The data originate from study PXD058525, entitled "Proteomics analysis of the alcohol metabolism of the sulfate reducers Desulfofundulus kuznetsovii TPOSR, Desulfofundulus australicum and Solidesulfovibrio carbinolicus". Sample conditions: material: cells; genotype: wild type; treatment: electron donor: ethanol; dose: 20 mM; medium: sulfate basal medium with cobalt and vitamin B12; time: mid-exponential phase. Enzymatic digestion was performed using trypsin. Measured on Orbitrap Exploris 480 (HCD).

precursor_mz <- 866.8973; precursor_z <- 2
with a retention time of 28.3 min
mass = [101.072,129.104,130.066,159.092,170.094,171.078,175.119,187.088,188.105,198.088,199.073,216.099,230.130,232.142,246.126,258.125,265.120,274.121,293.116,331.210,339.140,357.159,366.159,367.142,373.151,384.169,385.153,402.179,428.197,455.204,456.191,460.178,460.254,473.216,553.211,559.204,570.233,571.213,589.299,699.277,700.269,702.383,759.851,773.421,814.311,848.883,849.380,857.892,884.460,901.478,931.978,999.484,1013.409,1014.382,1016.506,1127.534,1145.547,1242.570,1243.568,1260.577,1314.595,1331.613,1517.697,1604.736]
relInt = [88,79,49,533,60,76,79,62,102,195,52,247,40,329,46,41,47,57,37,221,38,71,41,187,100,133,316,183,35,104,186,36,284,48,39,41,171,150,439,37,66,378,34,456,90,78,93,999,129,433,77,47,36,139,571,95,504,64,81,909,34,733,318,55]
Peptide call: QSWADEDQALEEVGR
Confidence in the match: firm
Theoretical neutral mass: 1731.7700 Da; Precursor mass error: +5.8 ppm; Share of listed intensity explained: 89%; Backbone bonds with an ion: 14 of 14; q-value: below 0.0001; Measured neutral mass: 1731.780 Da; Order not shown by the fragments: none
Marked peaks: a1 101.07, imm(W) 159.09, y1 175.12, a2 188.11, b2-H2O 198.09, b2-NH3 199.07, b2 216.10, internal WA-CO 230.13, y2 232.14, internal SW-CO 246.13, internal WA 258.13, internal SW 274.12, y3 331.21, internal WAD 373.15, b3-H2O 384.17, b3-NH3 385.15, b3 402.18, b4-H2O 455.20, b4-NH3 456.19, y4 460.25, b4 473.22, b5-H2O 570.23, b5-NH3 571.21, y5 589.30, b6-H2O 699.28, y6 702.38, y7 773.42, b7-H2O 814.31, precursor-H2O(2+) 857.89, y8-NH3 884.46, y8 901.48, y9-NH3 999.48, b9-H2O 1013.41, b9-NH3 1014.38, y9 1016.51, y10-H2O 1127.53, y10 1145.55, y11-H2O 1242.57, y11-H2O M+1 1243.57, y11 1260.58, y12-NH3 1314.60, y12 1331.61, y13 1517.70, y14 1604.74